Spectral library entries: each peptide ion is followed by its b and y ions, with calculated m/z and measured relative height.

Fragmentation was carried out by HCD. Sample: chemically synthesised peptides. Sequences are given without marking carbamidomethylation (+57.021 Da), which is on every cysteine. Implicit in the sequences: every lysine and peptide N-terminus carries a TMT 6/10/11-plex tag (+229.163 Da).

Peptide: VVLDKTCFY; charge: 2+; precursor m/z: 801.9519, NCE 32
182.08; 0.020 y1
329.15; 0.040 y2
329.24; 0.900 b1
428.31; 0.600 b2
489.18; 0.020 y3
507.34; 0.200 b5^2
541.39; 0.260 b3
557.87; 0.200 b6^2
637.88; 0.530 b7^2
656.42; 1.000 b4
711.41; 0.370 b8^2
947.49; 0.820 y5
1013.68; 0.040 b5
1062.51; 0.320 y6
1175.60; 0.430 y7
1274.67; 0.550 y8

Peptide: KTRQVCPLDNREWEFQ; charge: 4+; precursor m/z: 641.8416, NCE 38
147.08; 1.000 y1
294.14; 0.230 y2
294.22; 0.070 b1^2
324.88; 0.020 b4^3
344.74; 0.030 b2^2
357.91; 0.050 b5^3
411.25; 0.280 b6^3
422.79; 0.100 b3^2
443.60; 0.090 b7^3
481.30; 0.060 b8^3
486.82; 0.030 b4^2
519.64; 0.240 b9^3
557.65; 0.020 b10^3
587.43; 0.080 b1
609.69; 0.130 b11^3
616.37; 0.130 b6^2
652.70; 0.240 b12^3
714.73; 0.230 b13^3
721.44; 0.040 b8^2
757.74; 0.850 b14^3
778.95; 0.550 b9^2
806.76; 0.080 b15^3
1008.45; 0.050 y7
1123.48; 0.050 y8

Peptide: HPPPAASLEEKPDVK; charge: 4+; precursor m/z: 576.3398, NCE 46
184.12; 0.030 b1^2
232.64; 0.150 b2^2
281.17; 0.100 b3^2
329.70; 0.010 b4^2
365.22; 0.090 b5^2
367.23; 1.000 b1
376.28; 0.140 y1
400.73; 0.030 b6^2
464.28; 0.150 b2
475.34; 0.250 y2
522.84; 0.050 y5^2
587.37; 0.040 y6^2
590.37; 0.050 y3
651.89; 0.040 y7^2
687.42; 0.220 y4
708.43; 0.020 y8^2
729.42; 0.020 b5
751.95; 0.030 y9^2
787.46; 0.020 y10^2
822.98; 0.010 y11^2
871.51; 0.010 y12^2
887.49; 0.030 b7

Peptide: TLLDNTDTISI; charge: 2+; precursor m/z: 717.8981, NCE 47
132.10; 0.150 y1
219.13; 0.190 y2
331.22; 0.590 b1
332.22; 0.090 y3
444.30; 0.950 b2
557.39; 0.490 b3
672.41; 1.000 b4
786.46; 0.280 b5
887.50; 0.040 b6
1002.53; 0.220 b7

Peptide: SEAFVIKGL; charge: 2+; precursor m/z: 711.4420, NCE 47
317.20; 0.300 b1
446.24; 0.740 b2
517.28; 0.930 b3
546.38; 0.310 y3
617.38; 0.010 b7^2
659.47; 0.130 y4
664.35; 1.000 b4
758.53; 0.050 y5
763.42; 0.390 b5
876.50; 0.080 b6
905.60; 0.020 y6
976.64; 0.010 y7

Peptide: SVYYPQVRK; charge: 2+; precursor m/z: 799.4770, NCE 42
317.20; 0.540 b1
376.28; 1.000 y1
380.26; 0.060 y4^2
416.27; 0.360 b2
428.78; 0.040 y5^2
532.38; 0.040 y2
579.33; 0.470 b3
591.85; 0.030 y7^2
631.45; 0.040 y3
742.40; 0.180 b4
759.50; 0.150 y4
856.56; 0.180 y5
967.51; 0.030 b6
1019.62; 0.060 y6
1066.58; 0.030 b7
1182.68; 0.090 y7
1281.75; 0.040 y8

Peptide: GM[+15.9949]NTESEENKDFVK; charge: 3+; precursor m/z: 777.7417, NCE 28
376.28; 0.500 y1
604.87; 0.500 y6^2
622.41; 1.000 y3
669.40; 0.500 y7^2
855.41; 1.000 b11^2

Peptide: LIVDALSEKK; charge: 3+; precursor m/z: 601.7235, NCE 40
343.25; 1.000 b1
367.27; 0.200 y2^2
376.28; 0.340 y1
431.79; 0.080 y3^2
456.34; 0.630 b2
475.31; 0.210 y4^2
531.85; 0.110 y5^2
555.41; 0.250 b3
567.37; 0.750 y6^2
624.88; 0.230 y7^2
670.43; 0.900 b4
674.42; 0.390 y8^2
714.45; 0.100 b9^2
730.96; 0.430 y9^2
733.53; 0.130 y2
741.47; 0.330 b5
854.55; 0.190 b6
862.58; 0.080 y3
941.59; 0.070 b7
949.61; 0.310 y4
1062.69; 0.130 y5
1070.63; 0.090 b8
1133.73; 0.110 y6
1248.76; 0.170 y7
1347.82; 0.090 y8
1460.91; 0.020 y9

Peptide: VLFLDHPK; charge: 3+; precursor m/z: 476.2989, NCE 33
237.17; 0.170 y2^2
305.70; 0.080 y3^2
329.24; 0.150 b1
376.28; 0.160 y1
442.32; 0.110 b2
473.33; 1.000 y2
477.78; 0.140 b6^2
549.83; 0.020 y7^2
589.39; 0.210 b3
610.39; 0.020 y3
702.48; 0.080 b4
725.41; 0.020 y4
817.50; 0.720 b5
954.56; 0.030 b6

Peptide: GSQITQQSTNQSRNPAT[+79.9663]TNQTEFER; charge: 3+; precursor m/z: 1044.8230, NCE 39
175.12; 1.000 y1
226.12; 0.050 y3^2
287.19; 0.270 b1
304.16; 0.130 y2
374.22; 0.290 b2
451.23; 0.500 y3
502.28; 0.960 b3
580.27; 0.130 y4
615.37; 0.730 b4
681.32; 0.180 y5
716.41; 0.500 b5
809.38; 0.130 y6
822.36; 0.060 y13^2
823.43; 0.160 b13^2
844.47; 0.420 b6
865.88; 0.100 y14^2
880.45; 0.200 b14^2
923.42; 0.180 y7
964.49; 0.100 b16^2
972.53; 0.480 b7
986.93; 0.280 y16^2
1024.47; 0.320 y8
1059.56; 0.160 b8
1205.48; 0.210 y9
1276.52; 0.100 y10
1373.57; 0.770 y11
1423.64; 0.090 y24^2
1487.62; 0.260 y12

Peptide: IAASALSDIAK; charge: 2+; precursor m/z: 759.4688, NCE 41
343.25; 1.000 b1
376.28; 0.650 y1
414.29; 0.780 b2
447.31; 0.500 y2
485.33; 0.480 b3
560.40; 0.420 y3
572.36; 0.480 b4
643.40; 0.370 b5
675.42; 0.100 y4
756.48; 0.150 b6
762.46; 0.170 y5
843.51; 0.060 b7
875.54; 0.080 y6
946.58; 0.060 y7
958.54; 0.360 b8
1033.61; 0.070 y8
1071.62; 0.050 b9
1104.65; 0.060 y9
1142.66; 0.030 b10
1175.68; 0.090 y10

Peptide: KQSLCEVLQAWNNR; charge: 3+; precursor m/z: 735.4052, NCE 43
175.12; 0.290 y1
289.16; 0.080 y2
294.22; 0.100 b1^2
358.25; 0.180 b2^2
401.76; 0.420 b3^2
403.20; 0.090 y3
458.31; 0.200 b4^2
538.32; 0.450 b5^2
587.43; 0.100 b1
602.84; 1.000 b6^2
652.38; 0.330 b7^2
660.32; 0.200 y5
708.92; 0.110 b8^2
715.49; 0.050 b2
772.95; 0.050 b9^2
788.38; 0.160 y6
802.52; 0.040 b3
901.46; 0.170 y7
915.60; 0.030 b4
1000.53; 0.080 y8
1015.55; 0.020 b13^2
1075.63; 0.020 b5
1129.57; 0.040 y9
1204.68; 0.040 b6
1289.61; 0.060 y10
1303.74; 0.010 b7
1402.69; 0.010 y11
1489.72; 0.010 y12